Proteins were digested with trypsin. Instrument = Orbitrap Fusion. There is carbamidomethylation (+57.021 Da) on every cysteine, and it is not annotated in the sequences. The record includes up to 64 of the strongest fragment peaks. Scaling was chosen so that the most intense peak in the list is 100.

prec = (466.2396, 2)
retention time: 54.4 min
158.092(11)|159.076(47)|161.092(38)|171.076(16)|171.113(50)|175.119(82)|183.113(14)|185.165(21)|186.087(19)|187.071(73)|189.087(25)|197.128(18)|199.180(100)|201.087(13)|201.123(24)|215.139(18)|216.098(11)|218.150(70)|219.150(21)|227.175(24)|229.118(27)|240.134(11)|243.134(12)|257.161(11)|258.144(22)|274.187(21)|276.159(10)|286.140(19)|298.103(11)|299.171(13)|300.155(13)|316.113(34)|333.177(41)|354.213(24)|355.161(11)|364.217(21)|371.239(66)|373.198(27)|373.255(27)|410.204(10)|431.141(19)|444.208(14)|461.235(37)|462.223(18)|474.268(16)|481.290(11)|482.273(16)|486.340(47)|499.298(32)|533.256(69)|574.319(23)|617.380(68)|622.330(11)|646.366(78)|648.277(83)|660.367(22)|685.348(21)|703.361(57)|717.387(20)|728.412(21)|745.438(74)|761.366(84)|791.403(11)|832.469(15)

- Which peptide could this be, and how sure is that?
  GILDAEDAK
ID confidence: very high

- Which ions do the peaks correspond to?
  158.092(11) ?|159.076(47) ?|161.092(38) ?|171.076(16) ?|171.113(50) b2|175.119(82) ?|183.113(14) ?|185.165(21) ?|186.087(19) ?|187.071(73) ?|189.087(25) ?|197.128(18) ?|199.180(100) ?|201.087(13) ?|201.123(24) y2-NH3|215.139(18) ?|216.098(11) ?|218.150(70) y2|219.150(21) ?|227.175(24) ?|229.118(27) ?|240.134(11) ?|243.134(12) ?|257.161(11) ?|258.144(22) ?|274.187(21) ?|276.159(10) ?|286.140(19) ?|298.103(11) int. DAE-H2O|299.171(13) ?|300.155(13) int. LDA|316.113(34) int. DAE|333.177(41) y3|354.213(24) ?|355.161(11) ?|364.217(21) ?|371.239(66) ?|373.198(27) ?|373.255(27) ?|410.204(10) ?|431.141(19) int. DAED|444.208(14) y4-H2O|461.235(37) ?|462.223(18) y4|474.268(16) ?|481.290(11) ?|482.273(16) ?|486.340(47) ?|499.298(32) ?|533.256(69) y5|574.319(23) ?|617.380(68) ?|622.330(11) ?|646.366(78) ?|648.277(83) y6|660.367(22) ?|685.348(21) ?|703.361(57) ?|717.387(20) ?|728.412(21) ?|745.438(74) ?|761.366(84) y7|791.403(11) ?|832.469(15) ?
Another precursor seems to contribute: GEVFQPVR, 2+, precursor 466.25. Ions: y1 175.119, b2 187.071, y2 274.187, b3 286.140, y3 371.239, y4 499.298, y5 646.366, y6 745.438